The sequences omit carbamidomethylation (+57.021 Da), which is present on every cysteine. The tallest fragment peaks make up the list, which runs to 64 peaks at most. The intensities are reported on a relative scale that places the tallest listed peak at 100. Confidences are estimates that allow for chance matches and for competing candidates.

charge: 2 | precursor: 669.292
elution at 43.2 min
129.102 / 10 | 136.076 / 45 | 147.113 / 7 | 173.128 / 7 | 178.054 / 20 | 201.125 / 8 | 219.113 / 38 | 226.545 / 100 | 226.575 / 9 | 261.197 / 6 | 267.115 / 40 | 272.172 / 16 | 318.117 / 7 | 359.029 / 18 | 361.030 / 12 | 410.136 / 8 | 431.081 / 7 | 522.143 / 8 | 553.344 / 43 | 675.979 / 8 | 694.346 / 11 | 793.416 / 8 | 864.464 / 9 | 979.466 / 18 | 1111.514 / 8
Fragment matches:
147.113  y1
694.346  y6
410.136  b3
129.102  y1-H2O
267.115  a2
136.076  imm Y
Call: YMDAYSAM[Oxidation]ELK
Match probability: 90%
Monoisotopic mass: 1336.5679 Da | Bond coverage: 3 of 10 | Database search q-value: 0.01 | From protein: Ribosomal protein S9 (FOMPIDRAFT_1022053, S8FRK2) | Protein positions: 97-107 | Observed mass: 1336.569 Da | Residues whose order the peaks leave open: Y1-D3, A4-Y5, S6-L10

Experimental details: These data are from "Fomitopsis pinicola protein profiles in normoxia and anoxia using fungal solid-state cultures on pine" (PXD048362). Biological source: Fomitopsis pinicola. Digestion protease: trypsin. Instrument used: Orbitrap Exploris 480.